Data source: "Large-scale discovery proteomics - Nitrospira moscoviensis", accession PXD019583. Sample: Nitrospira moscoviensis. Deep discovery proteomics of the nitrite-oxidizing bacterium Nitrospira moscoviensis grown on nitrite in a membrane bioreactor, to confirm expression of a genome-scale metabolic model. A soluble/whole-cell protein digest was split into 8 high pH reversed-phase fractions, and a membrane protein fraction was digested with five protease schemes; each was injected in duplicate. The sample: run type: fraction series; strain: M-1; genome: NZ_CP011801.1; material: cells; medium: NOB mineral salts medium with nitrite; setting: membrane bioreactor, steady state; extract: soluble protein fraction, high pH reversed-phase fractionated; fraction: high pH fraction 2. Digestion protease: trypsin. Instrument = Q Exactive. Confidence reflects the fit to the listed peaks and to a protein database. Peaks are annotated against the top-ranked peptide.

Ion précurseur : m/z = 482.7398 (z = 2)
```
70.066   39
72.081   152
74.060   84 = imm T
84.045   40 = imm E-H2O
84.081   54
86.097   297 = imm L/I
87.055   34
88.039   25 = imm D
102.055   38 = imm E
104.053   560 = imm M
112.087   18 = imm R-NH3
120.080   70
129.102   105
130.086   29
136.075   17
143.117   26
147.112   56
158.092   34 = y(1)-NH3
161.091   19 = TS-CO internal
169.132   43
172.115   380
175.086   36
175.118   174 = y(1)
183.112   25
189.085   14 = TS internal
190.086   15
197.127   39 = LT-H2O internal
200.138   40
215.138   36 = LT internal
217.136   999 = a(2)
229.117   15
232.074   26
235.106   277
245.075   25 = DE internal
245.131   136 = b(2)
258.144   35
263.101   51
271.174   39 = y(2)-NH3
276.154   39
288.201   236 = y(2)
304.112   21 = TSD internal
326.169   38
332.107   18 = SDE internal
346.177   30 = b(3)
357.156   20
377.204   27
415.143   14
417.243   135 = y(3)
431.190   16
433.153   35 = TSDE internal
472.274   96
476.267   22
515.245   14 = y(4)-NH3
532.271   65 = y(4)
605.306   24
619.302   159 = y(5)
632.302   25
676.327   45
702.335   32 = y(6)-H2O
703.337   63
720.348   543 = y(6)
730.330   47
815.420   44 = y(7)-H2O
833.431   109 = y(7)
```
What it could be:
1. MLTSDEIR (high, 99%)
Calculated mass: 963.4695 Da
Precursor error: -4.6 ppm
Intensity explained: 67%
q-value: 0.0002
Protein: DNA gyrase subunit B (gyrB, A0A0K2G792)
Protein positions: 469-476
Neutral mass: 963.465 Da